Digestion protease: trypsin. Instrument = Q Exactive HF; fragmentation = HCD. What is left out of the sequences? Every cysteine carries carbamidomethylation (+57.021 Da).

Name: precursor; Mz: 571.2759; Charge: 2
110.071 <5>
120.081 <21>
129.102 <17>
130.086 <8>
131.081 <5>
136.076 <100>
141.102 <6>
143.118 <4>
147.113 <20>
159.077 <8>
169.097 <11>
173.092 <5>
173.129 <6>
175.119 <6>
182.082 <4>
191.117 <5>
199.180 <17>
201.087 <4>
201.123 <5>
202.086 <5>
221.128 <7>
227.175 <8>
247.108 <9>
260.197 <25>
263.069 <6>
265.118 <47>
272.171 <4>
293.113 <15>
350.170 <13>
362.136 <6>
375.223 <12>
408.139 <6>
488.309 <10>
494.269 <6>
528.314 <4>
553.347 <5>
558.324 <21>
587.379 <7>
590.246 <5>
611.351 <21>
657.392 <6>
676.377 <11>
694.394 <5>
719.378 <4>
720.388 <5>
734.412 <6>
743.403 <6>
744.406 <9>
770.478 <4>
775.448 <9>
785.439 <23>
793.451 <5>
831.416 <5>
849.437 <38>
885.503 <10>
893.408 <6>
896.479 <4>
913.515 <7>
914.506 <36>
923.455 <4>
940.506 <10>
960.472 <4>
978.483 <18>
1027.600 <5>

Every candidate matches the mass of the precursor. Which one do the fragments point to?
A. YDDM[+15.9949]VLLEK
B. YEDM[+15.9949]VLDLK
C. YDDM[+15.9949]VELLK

Choice B (YEDM[+15.9949]VLDLK). The b and y ions that match come to 2 for A, 10 for B and 3 for C.

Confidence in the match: very high, 99%
Fragment matches: y1 147.113, y2 260.197, y3 375.223, y4 488.309, y5 587.379, y6 734.412, y7 849.437, y8 978.483, b2 293.113, b3 408.139, y1-H2O 129.102, y1-NH3 130.086, y7-CH4SO 785.439, y8-H2O 960.472, b5-CH4SO 590.246, a2 265.118, int. DM[+15.9949] 263.069, int. DM[+15.9949]V 362.136, immonium Y 136.076
Apparently also in the isolation window: SAVDLVPGTGVK/2 at m/z 571.82, with b2 159.077, y6 558.324, y7 657.392, y8 770.478, y9 885.503